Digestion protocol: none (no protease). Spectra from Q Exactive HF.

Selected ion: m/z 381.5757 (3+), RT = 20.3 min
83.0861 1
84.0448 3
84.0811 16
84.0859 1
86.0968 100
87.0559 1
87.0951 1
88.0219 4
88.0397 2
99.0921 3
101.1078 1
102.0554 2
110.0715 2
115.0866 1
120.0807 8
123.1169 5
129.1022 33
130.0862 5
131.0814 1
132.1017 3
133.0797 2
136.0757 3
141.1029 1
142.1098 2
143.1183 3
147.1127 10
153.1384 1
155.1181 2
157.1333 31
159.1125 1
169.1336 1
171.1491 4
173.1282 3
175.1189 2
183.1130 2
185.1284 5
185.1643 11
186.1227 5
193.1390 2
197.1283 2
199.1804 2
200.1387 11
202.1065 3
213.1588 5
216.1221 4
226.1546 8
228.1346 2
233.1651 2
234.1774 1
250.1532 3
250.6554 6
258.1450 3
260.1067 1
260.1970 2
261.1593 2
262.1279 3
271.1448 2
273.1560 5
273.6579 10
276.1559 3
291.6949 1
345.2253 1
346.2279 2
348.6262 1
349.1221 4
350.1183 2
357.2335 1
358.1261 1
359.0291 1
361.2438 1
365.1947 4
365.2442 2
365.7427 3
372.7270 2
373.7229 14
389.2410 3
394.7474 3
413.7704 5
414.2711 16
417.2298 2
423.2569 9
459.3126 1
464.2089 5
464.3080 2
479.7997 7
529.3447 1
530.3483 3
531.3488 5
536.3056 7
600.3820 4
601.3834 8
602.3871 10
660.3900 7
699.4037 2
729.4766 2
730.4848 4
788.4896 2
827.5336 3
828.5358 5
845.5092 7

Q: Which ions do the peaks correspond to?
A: {"147.1127": "y1 +K", "260.1970": "y2 +I", "361.2438": "y3 +T", "531.3488": "y5 +GL", "660.3900": "y6 +E", "788.4896": "y7 +K", "394.7474": "y7^2", "845.5092": "y8 +G", "423.2569": "y8^2", "479.7997": "y9^2 +I", "185.1284": "b2 +AI", "129.1022": "y1-H2O", "130.0862": "y1-NH3", "233.1651": "b5-H2O^2", "157.1333": "a2", "84.0448": "imm. E-H2O", "84.0811": "imm. K-NH3", "86.0968": "imm. L/I", "101.1078": "imm. K", "102.0554": "imm. E"}

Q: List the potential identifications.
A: AIIGKEGLTIK
Reliability: very high, 99%

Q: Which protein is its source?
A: Insulin-like growth factor 2 mRNA-binding protein 2 (IGF2BP2, Q9Y6M1), residues 207 to 217.

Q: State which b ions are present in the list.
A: b2.

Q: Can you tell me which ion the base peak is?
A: The m/z 86.0968 peak is imm. L/I, meaning the immonium ion of leucine or isoleucine.